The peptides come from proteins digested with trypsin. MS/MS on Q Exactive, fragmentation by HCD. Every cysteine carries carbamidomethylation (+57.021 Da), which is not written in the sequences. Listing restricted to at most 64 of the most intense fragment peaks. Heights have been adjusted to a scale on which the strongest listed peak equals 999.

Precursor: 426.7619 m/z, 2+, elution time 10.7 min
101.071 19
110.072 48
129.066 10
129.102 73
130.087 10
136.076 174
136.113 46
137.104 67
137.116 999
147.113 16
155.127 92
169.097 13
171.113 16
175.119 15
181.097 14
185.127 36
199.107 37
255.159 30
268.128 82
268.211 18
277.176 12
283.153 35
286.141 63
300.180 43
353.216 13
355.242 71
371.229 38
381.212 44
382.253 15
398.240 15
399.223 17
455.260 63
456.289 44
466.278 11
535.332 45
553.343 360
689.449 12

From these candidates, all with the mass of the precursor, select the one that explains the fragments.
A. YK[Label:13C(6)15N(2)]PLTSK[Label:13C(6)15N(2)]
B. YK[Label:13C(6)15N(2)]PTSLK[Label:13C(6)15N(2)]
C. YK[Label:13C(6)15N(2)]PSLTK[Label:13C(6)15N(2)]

Option: B; peptide: YK[Label:13C(6)15N(2)]PTSLK[Label:13C(6)15N(2)].

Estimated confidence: 99%
Marked peaks:
mz,ion
155.127,y1 +K[Label:13C(6)15N(2)]
268.211,y2 +L
355.242,y3 +S
456.289,y4 +T
553.343,y5 +P
277.176,y5++
689.449,y6 +K[Label:13C(6)15N(2)]
300.180,b2 +YK[Label:13C(6)15N(2)]
137.116,y1-H2O
535.332,y5-H2O
283.153,b2-NH3
268.128,internal PTS-H2O
286.141,internal PTS
399.223,internal PTSL
136.076,Imm-Y